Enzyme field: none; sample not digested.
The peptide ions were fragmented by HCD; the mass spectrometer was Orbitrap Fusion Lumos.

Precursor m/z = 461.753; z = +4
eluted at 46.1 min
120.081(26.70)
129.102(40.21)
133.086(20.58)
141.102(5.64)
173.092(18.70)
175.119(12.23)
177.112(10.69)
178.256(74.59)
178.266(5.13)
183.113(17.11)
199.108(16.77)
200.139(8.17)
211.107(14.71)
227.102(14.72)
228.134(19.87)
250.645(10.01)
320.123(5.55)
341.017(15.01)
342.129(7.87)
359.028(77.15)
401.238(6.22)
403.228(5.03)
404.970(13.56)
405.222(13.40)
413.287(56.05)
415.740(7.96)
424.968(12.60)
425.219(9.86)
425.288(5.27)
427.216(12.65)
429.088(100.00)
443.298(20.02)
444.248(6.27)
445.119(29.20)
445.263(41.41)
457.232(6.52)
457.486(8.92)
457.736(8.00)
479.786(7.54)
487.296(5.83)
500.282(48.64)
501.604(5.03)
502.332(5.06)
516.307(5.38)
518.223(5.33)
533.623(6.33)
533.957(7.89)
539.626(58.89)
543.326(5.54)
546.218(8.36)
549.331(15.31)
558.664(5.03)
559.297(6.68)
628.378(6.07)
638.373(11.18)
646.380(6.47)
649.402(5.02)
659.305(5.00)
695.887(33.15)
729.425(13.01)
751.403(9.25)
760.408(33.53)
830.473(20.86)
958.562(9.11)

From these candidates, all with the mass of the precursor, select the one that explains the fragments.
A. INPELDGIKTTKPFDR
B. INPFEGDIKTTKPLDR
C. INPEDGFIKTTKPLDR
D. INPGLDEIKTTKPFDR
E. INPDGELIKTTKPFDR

C, sequence INPEDGFIKTTKPLDR. b and y ions matched to peaks: 5 for A, 13 for B, 15 for C, 4 for D and 4 for E.

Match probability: 99%
Ion assignments:
- 120.081: immonium F
- 175.119: y1
- 200.139: a2
- 211.107: b2-NH3
- 228.134: b2
- 250.645: y4²⁺
- 320.123: int. DGF
- 342.129: int. PED
- 403.228: y3
- 404.970: y14⁴⁺
- 405.222: y14⁴⁺ M+1
- 415.740: y7²⁺
- 479.786: y8²⁺
- 500.282: y4
- 539.626: y14³⁺
- 546.218: int. PEDGF
- 628.378: y5
- 638.373: y11²⁺
- 659.305: int. PEDGFI
- 695.887: y12²⁺
- 729.425: y6
- 751.403: y13-H2O²⁺
- 760.408: y13²⁺
- 830.473: y7
- 958.562: y8